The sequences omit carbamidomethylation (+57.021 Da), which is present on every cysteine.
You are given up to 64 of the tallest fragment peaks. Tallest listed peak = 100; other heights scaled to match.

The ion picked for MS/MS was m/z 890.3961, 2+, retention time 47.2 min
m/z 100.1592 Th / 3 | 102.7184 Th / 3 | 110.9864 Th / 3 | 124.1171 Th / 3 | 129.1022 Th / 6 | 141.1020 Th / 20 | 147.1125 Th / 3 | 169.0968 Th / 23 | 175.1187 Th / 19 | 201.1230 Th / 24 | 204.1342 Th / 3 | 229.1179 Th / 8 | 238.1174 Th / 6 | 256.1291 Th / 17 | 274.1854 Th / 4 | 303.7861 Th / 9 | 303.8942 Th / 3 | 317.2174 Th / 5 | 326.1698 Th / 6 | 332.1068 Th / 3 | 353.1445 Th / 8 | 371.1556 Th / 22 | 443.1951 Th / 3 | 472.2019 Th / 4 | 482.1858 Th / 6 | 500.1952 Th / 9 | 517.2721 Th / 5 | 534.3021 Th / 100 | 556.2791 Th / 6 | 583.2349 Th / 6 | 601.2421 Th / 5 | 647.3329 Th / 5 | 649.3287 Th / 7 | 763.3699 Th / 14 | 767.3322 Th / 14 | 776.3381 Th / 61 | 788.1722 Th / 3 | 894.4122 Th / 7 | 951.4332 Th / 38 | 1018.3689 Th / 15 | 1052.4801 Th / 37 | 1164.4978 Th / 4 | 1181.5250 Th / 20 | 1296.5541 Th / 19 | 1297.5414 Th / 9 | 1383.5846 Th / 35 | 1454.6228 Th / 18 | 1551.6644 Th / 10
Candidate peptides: {"DLPASDETGMNDPYVR": "99%"}
Mods: none; Chemical formula: C74H114N20O29S; Calculated mass: 1778.7781 Da; Explained intensity: 84%; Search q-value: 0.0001; Source protein: Myoferlin-like isoform X1 (LOC116291256, A0A6P8HCV5); Location: 1157-1172; Precursor neutral mass: 1778.778 Da; Stretches of unproven order: D1-L2, P13-Y14
Peak assignments: 141.1020 [PA-CO internal], 169.0968 [PA internal], 175.1187 [y(1)], 201.1230 [a(2)], 229.1179 [b(2)], 238.1174 [PAS-H2O internal], 256.1291 [PAS internal], 274.1854 [y(2)], 326.1698 [b(3)], 332.1068 [SDE internal], 371.1556 [PASD internal], 500.1952 [PASDE internal], 517.2721 [y(4)-NH3], 534.3021 [y(4)], 601.2421 [PASDET internal], 649.3287 [y(5)], 763.3699 [y(6)], 767.3322 [y(14)-H2O²⁺], 776.3381 [y(14)²⁺], 894.4122 [y(7)], 951.4332 [y(8)], 1052.4801 [y(9)], 1164.4978 [y(10)-NH3], 1181.5250 [y(10)], 1296.5541 [y(11)], 1383.5846 [y(12)], 1454.6228 [y(13)], 1551.6644 [y(14)]

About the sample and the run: Sample origin: Actinia fragacea. Experimental condition: material: nematocysts; extract: SDT buffer protein extract, trypsin digest. Digestion was done with trypsin. Data were collected on Q Exactive HF.